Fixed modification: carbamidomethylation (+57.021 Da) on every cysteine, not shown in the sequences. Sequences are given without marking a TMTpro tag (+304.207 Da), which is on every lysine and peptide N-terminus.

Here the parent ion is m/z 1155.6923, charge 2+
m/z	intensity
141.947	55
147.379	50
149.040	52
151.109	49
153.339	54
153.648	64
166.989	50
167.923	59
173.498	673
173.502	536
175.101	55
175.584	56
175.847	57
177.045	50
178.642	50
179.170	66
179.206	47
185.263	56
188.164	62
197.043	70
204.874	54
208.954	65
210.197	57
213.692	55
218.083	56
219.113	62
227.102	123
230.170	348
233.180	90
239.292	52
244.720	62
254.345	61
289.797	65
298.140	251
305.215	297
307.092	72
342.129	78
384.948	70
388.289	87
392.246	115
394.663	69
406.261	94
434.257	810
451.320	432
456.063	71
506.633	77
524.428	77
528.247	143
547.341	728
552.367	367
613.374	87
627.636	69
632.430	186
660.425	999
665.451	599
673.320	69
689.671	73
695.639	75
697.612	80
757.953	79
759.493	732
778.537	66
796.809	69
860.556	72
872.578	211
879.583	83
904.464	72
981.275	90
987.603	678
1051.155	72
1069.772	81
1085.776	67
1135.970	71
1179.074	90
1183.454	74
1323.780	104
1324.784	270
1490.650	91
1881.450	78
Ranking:
- ELLVLDPEAFTILTK: very high, 99%
Formula: C96[13C]14H182N18[15N]4O30
Calculated monoisotopic mass: 2309.3743 Da
Mass error: -1.9 ppm
Intensity explained: 55%
Bond coverage: 11 of 14
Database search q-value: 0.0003
Fragment assignments: 660.425: b3 | 434.257: b1 | 759.493: b4 | 547.341: b2 | 987.603: b6 | 665.451: y3 | 451.320: y1 | 552.367: y2 | 305.215: cleaved tag | 298.140: PEA internal | 872.578: b5 | 632.430: a3 | 227.102: PE internal | 1323.780: y9 | 406.261: a1 | 879.583: y5 | 342.129: DPE internal | 778.537: y4 | 219.113: AF internal

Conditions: Taxonomy: Rattus norvegicus. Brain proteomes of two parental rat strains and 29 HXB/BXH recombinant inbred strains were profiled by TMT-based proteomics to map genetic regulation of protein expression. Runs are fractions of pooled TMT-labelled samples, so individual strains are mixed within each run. Protease for the digest: trypsin. Fragmentation: HCD; instrument: Orbitrap Fusion.